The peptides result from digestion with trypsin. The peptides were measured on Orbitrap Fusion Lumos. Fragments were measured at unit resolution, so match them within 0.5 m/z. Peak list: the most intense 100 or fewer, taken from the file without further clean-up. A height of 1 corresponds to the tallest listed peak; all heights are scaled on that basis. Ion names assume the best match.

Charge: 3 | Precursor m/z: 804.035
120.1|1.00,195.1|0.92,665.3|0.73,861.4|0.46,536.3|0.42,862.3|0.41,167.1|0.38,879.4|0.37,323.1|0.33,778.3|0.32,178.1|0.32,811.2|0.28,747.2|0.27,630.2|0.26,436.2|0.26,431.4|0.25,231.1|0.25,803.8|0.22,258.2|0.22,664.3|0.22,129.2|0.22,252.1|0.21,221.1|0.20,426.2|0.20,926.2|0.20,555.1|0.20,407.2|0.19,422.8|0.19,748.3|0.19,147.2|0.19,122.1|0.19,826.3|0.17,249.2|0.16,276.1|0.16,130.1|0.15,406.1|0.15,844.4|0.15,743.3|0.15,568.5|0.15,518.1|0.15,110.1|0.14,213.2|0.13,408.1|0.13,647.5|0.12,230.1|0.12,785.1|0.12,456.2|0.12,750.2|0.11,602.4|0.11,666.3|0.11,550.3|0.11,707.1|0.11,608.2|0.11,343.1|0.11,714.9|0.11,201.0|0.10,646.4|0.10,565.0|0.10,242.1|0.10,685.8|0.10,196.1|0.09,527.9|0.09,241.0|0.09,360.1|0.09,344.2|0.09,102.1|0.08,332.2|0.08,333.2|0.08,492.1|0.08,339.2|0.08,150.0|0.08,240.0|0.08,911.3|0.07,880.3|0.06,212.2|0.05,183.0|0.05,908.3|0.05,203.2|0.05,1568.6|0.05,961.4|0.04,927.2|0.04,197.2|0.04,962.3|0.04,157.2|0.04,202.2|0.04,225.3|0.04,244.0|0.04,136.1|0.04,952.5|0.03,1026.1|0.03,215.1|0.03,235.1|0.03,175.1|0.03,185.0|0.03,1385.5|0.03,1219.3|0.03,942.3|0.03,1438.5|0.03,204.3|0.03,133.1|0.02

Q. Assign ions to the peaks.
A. 147.2 [y1], 276.1 [y2], 407.2 [y3], 536.3 [y4], 664.3 [y5], 811.2 [y6], 406.1 [y6^2], 785.1 [y20^3], 195.1 [b2], 252.1 [b3], 323.1 [b4], 436.2 [b5], 550.3 [b6], 665.3 [b7], 778.3 [b8], 879.4 [b9], 1385.5 [b13], 743.3 [b14^2], 129.2 [y1-H2O], 258.2 [y2-H2O], 518.1 [y4-H2O], 908.3 [y7-H2O], 861.4 [b9-H2O], 167.1 [a2], 110.1 [imm. H], 120.1 [imm. F], 666.3 [b7 13C], 880.3 [b9 13C]

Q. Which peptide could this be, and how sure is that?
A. GHGAINDLTFTEEVDM(ox)KEMEK
Estimated confidence: 99%

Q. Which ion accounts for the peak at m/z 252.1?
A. The signal at m/z 252.1 is annotated b3: the first 3 residues (GHG), charge 1+.